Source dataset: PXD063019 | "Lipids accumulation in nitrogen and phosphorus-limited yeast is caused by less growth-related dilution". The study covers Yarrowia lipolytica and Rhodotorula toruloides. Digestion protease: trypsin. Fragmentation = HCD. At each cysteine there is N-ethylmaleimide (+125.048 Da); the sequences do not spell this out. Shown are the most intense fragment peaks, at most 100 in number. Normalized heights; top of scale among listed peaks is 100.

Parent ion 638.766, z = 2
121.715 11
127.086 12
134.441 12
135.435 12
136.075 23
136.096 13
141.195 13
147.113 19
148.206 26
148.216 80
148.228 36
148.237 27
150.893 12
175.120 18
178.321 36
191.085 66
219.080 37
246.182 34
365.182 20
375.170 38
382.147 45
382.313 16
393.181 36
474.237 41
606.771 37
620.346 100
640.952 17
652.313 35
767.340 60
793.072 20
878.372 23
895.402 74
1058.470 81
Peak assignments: 136.08 imm(Y), 175.12 y1, 191.09 a2, 219.08 b2, 375.17 y6-H2O 2+, 382.15 b3, 606.77 precursor-CH4SO 2+, 652.31 y5, 767.34 y6, 878.37 y7-NH3, 895.40 y7, 1058.47 y8
Putative peptide: M[+15.9949]AYQDYENAR - confident, 99%
Monoisotopic mass: 1275.5190 Da
Bond coverage: 5 of 9
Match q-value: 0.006
Observed mass: 1275.517 Da